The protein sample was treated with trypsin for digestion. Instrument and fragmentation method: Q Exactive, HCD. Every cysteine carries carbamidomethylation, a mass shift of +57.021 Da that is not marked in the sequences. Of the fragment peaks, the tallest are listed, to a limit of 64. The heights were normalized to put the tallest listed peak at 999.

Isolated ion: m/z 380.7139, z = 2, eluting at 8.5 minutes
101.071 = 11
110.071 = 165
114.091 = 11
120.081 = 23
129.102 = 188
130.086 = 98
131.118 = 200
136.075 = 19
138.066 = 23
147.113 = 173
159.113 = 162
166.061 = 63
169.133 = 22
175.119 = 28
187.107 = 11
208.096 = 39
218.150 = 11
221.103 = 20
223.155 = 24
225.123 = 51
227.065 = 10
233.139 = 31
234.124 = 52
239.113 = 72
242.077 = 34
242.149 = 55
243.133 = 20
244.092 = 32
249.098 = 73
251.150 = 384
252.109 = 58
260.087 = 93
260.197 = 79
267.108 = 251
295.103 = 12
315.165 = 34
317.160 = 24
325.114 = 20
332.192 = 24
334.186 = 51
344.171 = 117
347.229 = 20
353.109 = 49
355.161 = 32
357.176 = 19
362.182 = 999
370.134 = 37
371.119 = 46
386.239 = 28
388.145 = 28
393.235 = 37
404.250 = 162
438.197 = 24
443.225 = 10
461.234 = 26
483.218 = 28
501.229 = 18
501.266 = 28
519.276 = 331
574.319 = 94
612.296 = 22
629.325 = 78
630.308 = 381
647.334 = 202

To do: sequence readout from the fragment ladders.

Precursor: m/z 380.7139; charge: 2+; neutral mass: 759.413 Da.

y series (read from the C-terminus; start 19.018, water plus a proton):
y1 147.113: +128.095 = K
y2 260.197: +113.084 = L/I
y3 347.229: +87.032 = S
y4 404.250: +57.021 = G
y5 519.276: +115.026 = D
y6 647.334: +128.058 = Q
The last y ion falls 113.09 short of MH+, which corresponds to L/I

b series | from N-terminus | start H+ (1.007):
b2 242.149: +241.142 = a mass that would fit L/I + Q
b3 357.176: +115.027 = D
b5 501.229: +144.053 = a mass that would fit G + S
From the last b ion up to MH+ less water: 241.18 = a mass that would fit K + L/I

LQDGSIK, calculated mass 759.413 Da, is the peptide that was matched. The steps do not tell L from I, so the letters chosen there are not shown by the ladders.

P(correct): 0.99
Marked peaks:
101.07: immonium Q
129.10: y1-H2O
130.09: y1-NH3
147.11: y1
225.12: b2-NH3
242.08: internal DGS-H2O
242.15: b2
260.09: internal DGS
260.20: y2
315.17: y6-H2O 2+
347.23: y3
357.18: b3
386.24: y4-H2O
388.15: internal QDGS
404.25: y4
483.22: b5-H2O
501.23: b5
501.27: y5-H2O
519.28: y5
629.33: y6-H2O
630.31: y6-NH3
647.33: y6